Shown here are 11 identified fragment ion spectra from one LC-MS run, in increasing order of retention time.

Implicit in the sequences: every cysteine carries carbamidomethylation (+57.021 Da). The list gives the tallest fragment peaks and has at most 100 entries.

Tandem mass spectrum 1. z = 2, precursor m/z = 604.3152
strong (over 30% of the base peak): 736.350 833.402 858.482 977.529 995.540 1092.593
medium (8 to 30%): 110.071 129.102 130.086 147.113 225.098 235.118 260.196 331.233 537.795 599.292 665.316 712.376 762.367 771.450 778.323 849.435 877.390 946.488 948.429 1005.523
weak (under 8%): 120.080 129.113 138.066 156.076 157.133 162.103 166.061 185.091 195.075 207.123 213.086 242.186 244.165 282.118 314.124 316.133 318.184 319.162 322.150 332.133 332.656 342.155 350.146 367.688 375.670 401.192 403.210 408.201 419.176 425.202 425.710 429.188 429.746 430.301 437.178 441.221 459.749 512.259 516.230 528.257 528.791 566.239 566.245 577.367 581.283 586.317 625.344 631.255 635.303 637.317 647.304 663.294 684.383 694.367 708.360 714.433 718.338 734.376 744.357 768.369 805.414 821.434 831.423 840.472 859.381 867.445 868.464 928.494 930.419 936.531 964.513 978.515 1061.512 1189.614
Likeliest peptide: DPHSGHFVALK [99%]
Formula: C55H82N16O15; Monoisotopic mass: 1206.6146 Da; Explained intensity: 70%; Observed mass: 1206.616 Da; Residues the ladder does not order: none
Peak annotations:
147.113: y1
260.196: y2
331.233: y3
430.301: y4
577.367: y5
714.433: y6
771.450: y7
858.482: y8
429.746: y8 2+
995.540: y9
1092.593: y10
213.086: b2
350.146: b3
437.178: b4
631.255: b6
316.133: b6 2+
778.323: b7
877.390: b8
948.429: b9
1061.512: b10
129.102: y1-H2O
130.086: y1-NH3
242.186: y2-H2O
840.472: y8-H2O
977.529: y9-H2O
978.515: y9-NH3
537.795: y10-H2O 2+
195.075: b2-H2O
332.133: b3-H2O
859.381: b8-H2O
930.419: b9-H2O
185.091: a2
322.150: a3
207.123: internal PH-CO
225.098: internal HS
235.118: internal PH
282.118: internal HSG
342.155: internal GHF
419.176: internal HSGH
429.188: internal SGHF
441.221: internal GHFV
516.230: internal PHSGH
663.294: internal PHSGHF
110.071: immonium H
120.080: immonium F

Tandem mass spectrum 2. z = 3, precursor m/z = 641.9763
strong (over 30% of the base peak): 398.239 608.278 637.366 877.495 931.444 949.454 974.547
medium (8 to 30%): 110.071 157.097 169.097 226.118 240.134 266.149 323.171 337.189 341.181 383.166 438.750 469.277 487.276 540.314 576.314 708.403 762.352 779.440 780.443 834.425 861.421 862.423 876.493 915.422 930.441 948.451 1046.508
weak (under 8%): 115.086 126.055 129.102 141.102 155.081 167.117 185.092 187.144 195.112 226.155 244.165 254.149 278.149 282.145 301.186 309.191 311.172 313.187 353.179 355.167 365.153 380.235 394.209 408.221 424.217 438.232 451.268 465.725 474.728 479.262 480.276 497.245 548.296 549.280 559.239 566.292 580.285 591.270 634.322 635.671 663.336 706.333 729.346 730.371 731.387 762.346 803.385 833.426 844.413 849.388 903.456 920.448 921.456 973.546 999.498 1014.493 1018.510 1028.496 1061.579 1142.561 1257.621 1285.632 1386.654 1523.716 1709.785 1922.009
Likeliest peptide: TLDAHEDKVWGLHCSR [90%]
Formula: C82H126N26O26S; Monoisotopic mass: 1922.9057 Da; Explained intensity: 6%; Observed mass: 1922.907 Da; Residues the ladder does not order: T1-L2, D3-A4, D7-K8, G11-L12, H13-R16
Peak annotations:
559.239: y4
729.346: y6
915.422: y7
1014.493: y8
1257.621: y10
1386.654: y11
1523.716: y12
762.352: y12 2+
1709.785: y14
187.144: a2
110.071: immonium H

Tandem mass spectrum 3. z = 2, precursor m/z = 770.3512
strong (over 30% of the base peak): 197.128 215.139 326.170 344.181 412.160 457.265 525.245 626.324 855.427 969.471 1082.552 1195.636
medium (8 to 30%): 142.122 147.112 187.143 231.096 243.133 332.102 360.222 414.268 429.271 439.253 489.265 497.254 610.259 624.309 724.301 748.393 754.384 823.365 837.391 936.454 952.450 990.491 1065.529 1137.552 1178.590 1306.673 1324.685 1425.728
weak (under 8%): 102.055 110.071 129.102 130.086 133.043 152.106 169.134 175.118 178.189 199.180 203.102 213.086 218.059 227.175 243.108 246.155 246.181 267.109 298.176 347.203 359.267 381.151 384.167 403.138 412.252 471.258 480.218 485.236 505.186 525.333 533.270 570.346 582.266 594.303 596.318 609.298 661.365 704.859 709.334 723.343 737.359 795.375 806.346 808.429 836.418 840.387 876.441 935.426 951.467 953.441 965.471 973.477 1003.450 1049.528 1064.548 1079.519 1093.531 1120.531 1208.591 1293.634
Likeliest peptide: CGNAFNQSSNLTAR [90%]
Formula: C61H98N22O23S; Monoisotopic mass: 1538.6896 Da; Explained intensity: 8%; Observed mass: 1538.688 Da; Residues the ladder does not order: C1-G2, S9-L11
Peak annotations:
175.118: y1
246.155: y2
347.203: y3
661.365: y6
748.393: y7
876.441: y8
990.491: y9
1137.552: y10
1208.591: y11
218.059: b2
332.102: b3
403.138: b4
973.477: y9-NH3
1120.531: y10-NH3
133.043: a1

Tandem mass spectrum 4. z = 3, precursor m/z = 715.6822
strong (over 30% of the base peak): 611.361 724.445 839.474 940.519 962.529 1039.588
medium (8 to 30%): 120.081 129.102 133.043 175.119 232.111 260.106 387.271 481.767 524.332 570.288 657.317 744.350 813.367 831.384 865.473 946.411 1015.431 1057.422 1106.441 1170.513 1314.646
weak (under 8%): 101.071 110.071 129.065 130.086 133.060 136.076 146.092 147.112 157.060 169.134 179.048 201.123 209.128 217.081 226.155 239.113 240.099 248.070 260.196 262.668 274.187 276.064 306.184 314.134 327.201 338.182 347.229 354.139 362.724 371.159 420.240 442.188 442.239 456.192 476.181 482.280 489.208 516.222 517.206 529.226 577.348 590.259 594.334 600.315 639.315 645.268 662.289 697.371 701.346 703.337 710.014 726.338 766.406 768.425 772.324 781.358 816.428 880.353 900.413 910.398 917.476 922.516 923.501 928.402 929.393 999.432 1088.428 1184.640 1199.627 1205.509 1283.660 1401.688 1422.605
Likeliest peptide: KPTDGASSSNCVTDISHLVR selected as M+1 [90%]
Formula: C87H146N28O33S; Monoisotopic mass: 2143.0328 Da; Explained intensity: 60%; Observed mass: 2144.025 Da (M+1 peak); Residues the ladder does not order: K1-P2, D4-A6
Peak annotations:
175.119: y1
274.187: y2
387.271: y3
524.332: y4
262.668: y4 2+
611.361: y5
306.184: y5 2+
724.445: y6
362.724: y6 2+
839.474: y7
420.240: y7 2+
940.519: y8
1039.588: y9
1199.627: y10
600.315: y10 2+
226.155: b2
327.201: b3
570.288: b6
657.317: b7
744.350: b8
831.384: b9
594.334: y5-NH3
922.516: y8-H2O
923.501: y8-NH3
900.413: y17-H2O 2+
209.128: b2-NH3
639.315: b7-H2O
726.338: b8-H2O
813.367: b9-H2O
928.402: b10-NH3
1088.428: b11-NH3
101.071: internal GA-CO
129.065: internal GA
201.123: internal VT
217.081: internal TD
232.111: internal CV-CO
260.106: internal CV
314.134: internal PTD
338.182: internal ISH
371.159: internal PTDG
476.181: internal CVTD
529.226: internal PTDGAS
110.071: immonium H
133.043: immonium C(cam)

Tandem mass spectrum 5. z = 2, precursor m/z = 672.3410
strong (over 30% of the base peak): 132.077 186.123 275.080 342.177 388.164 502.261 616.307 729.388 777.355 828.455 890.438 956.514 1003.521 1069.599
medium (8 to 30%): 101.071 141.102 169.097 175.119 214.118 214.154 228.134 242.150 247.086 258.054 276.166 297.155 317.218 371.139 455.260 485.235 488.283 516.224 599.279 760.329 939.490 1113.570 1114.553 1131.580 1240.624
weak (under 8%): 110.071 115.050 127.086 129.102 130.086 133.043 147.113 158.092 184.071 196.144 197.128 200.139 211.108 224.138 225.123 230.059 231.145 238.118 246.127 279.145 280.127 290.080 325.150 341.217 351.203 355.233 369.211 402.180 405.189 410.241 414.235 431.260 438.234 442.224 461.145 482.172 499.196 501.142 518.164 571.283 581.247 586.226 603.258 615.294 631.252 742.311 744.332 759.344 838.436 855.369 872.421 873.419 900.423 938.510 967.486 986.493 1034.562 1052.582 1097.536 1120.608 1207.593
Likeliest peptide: NCLQVLNPETR [99%]
Formula: C55H94N18O19S; Monoisotopic mass: 1342.6663 Da; Explained intensity: 51%; Observed mass: 1342.667 Da; Residues the ladder does not order: N1-C2, P8-E9
Peak annotations:
175.119: y1
276.166: y2
502.261: y4
616.307: y5
729.388: y6
828.455: y7
956.514: y8
1069.599: y9
275.080: b2
388.164: b3
516.224: b4
615.294: b5
158.092: y1-NH3
485.235: y4-NH3
599.279: y5-NH3
938.510: y8-H2O
258.054: b2-NH3
371.139: b3-NH3
499.196: b4-NH3
247.086: a2
200.139: internal QV-CO
214.154: internal LQ-CO
228.134: internal QV
242.150: internal LQ
341.217: internal LQV
402.180: internal CLQ
455.260: internal QVLN
101.071: immonium Q
133.043: immonium C(cam)

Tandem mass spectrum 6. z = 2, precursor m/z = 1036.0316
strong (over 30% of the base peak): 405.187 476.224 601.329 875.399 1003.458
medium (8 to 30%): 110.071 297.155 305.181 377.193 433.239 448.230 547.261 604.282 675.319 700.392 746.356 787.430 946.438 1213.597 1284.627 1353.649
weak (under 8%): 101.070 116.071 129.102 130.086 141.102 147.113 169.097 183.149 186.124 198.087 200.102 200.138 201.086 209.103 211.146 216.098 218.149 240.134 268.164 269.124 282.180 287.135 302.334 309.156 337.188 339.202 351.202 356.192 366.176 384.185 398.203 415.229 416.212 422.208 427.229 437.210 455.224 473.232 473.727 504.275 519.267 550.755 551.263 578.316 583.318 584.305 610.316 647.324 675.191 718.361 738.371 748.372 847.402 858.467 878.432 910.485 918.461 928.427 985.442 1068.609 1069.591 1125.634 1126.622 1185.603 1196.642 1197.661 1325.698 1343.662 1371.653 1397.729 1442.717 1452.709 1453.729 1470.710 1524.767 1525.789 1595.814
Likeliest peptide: [-17.0265]-QGVHAAGAAEAGPLASVPAQSAK [99%]
Formula: C89H143N27O30; Monoisotopic mass: 2070.0494 Da; Explained intensity: 90%; Observed mass: 2070.049 Da; Residues the ladder does not order: Q1-H4
Peak annotations:
147.113: y1
218.149: y2
305.181: y3
433.239: y4
504.275: y5
601.329: y6
700.392: y7
787.430: y8
858.467: y9
1068.609: y11
1125.634: y12
1325.698: y14
405.187: b4
476.224: b5
547.261: b6
604.282: b7
675.319: b8
746.356: b9
875.399: b10
946.438: b11
473.727: b11 2+
1003.458: b12
550.755: b13 2+
1213.597: b14
1284.627: b15
1371.653: b16
129.102: y1-H2O
130.086: y1-NH3
200.138: y2-H2O
415.229: y4-H2O
416.212: y4-NH3
583.318: y6-H2O
584.305: y6-NH3
928.427: b11-H2O
985.442: b12-H2O
1353.649: b16-H2O
1452.709: b17-H2O
918.461: b21-H2O 2+
240.134: a3
377.193: a4
448.230: a5
519.267: a6
647.324: a8
718.361: a9
847.402: a10
1185.603: a14
1343.662: a16
141.102: internal PA-CO
169.097: internal PA
183.149: internal PL-CO
198.087: internal QS-H2O
200.102: internal AQ
201.086: internal AE
209.103: internal HA
211.146: internal PL
216.098: internal QS
268.164: internal GPL
269.124: internal AQS-H2O
282.180: internal PLA
287.135: internal AQS
297.155: internal PAQ
339.202: internal AGPL
384.185: internal PAQS
455.224: internal PAQSA
101.070: immonium Q
110.071: immonium H

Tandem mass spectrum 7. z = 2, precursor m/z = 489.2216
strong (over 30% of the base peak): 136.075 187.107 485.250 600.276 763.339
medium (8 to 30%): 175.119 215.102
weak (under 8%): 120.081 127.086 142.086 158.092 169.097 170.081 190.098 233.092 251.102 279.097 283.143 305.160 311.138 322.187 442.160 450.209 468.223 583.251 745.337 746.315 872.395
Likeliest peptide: DVYDYFR [99%]
Formula: C46H60N10O14; Monoisotopic mass: 976.4290 Da; Explained intensity: 94%; Observed mass: 976.429 Da; Residues the ladder does not order: D1-V2
Peak annotations:
175.119: y1
322.187: y2
485.250: y3
600.276: y4
763.339: y5
215.102: b2
158.092: y1-NH3
305.160: y2-NH3
468.223: y3-NH3
583.251: y4-NH3
746.315: y5-NH3
187.107: a2
251.102: internal YD-CO
279.097: internal YD
283.143: internal YF-CO
311.138: internal YF
442.160: internal YDY
120.081: immonium F
136.075: immonium Y

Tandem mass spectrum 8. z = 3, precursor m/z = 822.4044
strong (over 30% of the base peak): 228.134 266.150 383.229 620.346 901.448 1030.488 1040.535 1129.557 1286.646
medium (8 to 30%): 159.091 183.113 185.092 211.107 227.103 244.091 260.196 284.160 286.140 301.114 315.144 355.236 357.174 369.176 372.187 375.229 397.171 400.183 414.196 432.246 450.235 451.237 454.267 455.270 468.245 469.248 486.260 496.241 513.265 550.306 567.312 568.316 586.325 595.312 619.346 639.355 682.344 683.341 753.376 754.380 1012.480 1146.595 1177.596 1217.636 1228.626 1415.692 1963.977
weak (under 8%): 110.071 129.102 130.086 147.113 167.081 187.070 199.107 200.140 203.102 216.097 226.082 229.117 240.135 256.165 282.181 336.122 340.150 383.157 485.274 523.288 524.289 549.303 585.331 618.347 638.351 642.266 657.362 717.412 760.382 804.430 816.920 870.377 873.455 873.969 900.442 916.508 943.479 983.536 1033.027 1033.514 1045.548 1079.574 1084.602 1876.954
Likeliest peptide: SSPETSMLLDQVHPPINEDSLR [90%]
Formula: C104H169N29O38S; Monoisotopic mass: 2464.1904 Da; Explained intensity: 11%; Observed mass: 2464.191 Da; Residues the ladder does not order: S1-E4, D10-V12, P15-D19, S20-R22
Peak annotations:
375.229: y3
943.479: y8
1040.535: y9
1177.596: y10
760.382: y13 2+
816.920: y14 2+
873.455: y15 2+
1876.954: y16
1963.977: y17
1033.027: y18 2+
383.157: b4-H2O
110.071: immonium H
Looks chimeric with: AGWLATEAQVTQELK/2 at m/z 822.93, with y1 147.113, y2 260.196, b3 315.144, y5 618.347, y6 717.412, y8 916.508, y9 1045.548, y10 1146.595, y11 1217.636

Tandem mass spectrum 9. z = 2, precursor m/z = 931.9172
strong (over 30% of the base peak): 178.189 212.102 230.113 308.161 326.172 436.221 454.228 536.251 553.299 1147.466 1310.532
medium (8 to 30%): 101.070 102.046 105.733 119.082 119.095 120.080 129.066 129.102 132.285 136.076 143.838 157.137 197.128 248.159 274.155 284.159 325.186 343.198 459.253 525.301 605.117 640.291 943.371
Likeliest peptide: [-17.0265]-QITQVYGFYDECQTK [99%]
Formula: C83H119N19O28S; Monoisotopic mass: 1861.8193 Da; Explained intensity: 78%; Observed mass: 1861.820 Da; Residues the ladder does not order: Q1-T3, G7-F8, Y9-E11, C12-Q13, T14-K15
Peak annotations:
248.159: y2
536.251: y4
943.371: y7
1147.466: y9
1310.532: y10
326.172: b3
454.228: b4
553.299: b5
129.102: y1-H2O
308.161: b3-H2O
436.221: b4-H2O
197.128: a2
525.301: a5
212.102: internal TQ-H2O
230.113: internal TQ
325.186: internal ITQ-H2O
343.198: internal ITQ
101.070: immonium Q
120.080: immonium F
136.076: immonium Y

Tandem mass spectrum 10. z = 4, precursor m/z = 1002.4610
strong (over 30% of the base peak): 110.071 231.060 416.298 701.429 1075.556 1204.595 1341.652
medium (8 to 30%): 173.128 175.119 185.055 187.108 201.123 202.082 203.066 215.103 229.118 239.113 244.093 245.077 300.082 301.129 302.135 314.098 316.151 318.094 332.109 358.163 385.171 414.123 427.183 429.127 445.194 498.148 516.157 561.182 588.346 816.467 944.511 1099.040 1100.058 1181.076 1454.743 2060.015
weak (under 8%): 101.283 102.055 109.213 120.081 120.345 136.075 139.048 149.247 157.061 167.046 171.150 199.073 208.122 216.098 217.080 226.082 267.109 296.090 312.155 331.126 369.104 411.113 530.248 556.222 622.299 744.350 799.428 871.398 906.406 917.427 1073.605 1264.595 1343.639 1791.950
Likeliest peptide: DDSNESDVVESLDEIYHTGTFAQIHEMQDLGDKLR [90%]
Formula: C169H260N46O65S; Monoisotopic mass: 4005.8174 Da; Explained intensity: 78%; Observed mass: 4005.815 Da; Residues the ladder does not order: N4-E5, S6-Y16, T18-Q23, G31-D32, K33-L34
Peak annotations:
175.119: y1
416.298: y3
588.346: y5
701.429: y6
816.467: y7
944.511: y8
1075.556: y9
1204.595: y10
1341.652: y11
1454.743: y12
2060.015: y18
1099.040: y19 2+
231.060: b2
318.094: b3
561.182: b5
799.428: y7-NH3
300.082: b3-H2O
414.123: b4-H2O
203.066: a2
173.128: internal SL-CO
187.108: internal DV-CO
199.073: internal ES-H2O
201.123: internal SL
202.082: internal SN
215.103: internal DV
216.098: internal NE-CO
217.080: internal ES
226.082: internal NE-H2O
229.118: internal VE
239.113: internal HT
244.093: internal NE
245.077: internal DE
267.109: internal HE
301.129: internal YH
302.135: internal SDV
314.098: internal ESD-H2O
316.151: internal VES
331.126: internal SNE
332.109: internal ESD
358.163: internal LDE
445.194: internal ESLD
102.055: immonium E
110.071: immonium H
120.081: immonium F
136.075: immonium Y

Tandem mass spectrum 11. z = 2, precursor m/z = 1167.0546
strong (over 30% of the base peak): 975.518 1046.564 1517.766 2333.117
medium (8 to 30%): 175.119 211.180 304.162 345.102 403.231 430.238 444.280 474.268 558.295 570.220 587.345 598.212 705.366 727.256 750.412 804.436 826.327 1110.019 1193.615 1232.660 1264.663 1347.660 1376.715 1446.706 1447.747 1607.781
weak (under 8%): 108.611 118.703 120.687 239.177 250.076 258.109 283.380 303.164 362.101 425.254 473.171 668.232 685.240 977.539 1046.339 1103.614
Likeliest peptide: DNDQETIAVDEWIVFQSPAR [99%]
Formula: C102H153N27O36; Monoisotopic mass: 2332.0972 Da; Explained intensity: 28%; Observed mass: 2332.095 Da; Residues the ladder does not order: D1-D3, E5-I7, A8-V9, W12-I13, S17-A19
Peak annotations:
175.119: y1
430.238: y4
558.295: y5
705.366: y6
804.436: y7
1103.614: y9
1232.660: y10
1347.660: y11
1517.766: y13
345.102: b3
473.171: b4
685.240: b6-H2O

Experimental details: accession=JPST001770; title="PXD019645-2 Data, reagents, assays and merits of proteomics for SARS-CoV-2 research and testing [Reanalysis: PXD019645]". Proteolytic enzyme: trypsin. Tandem mass spectra were obtained on Orbitrap Fusion Lumos.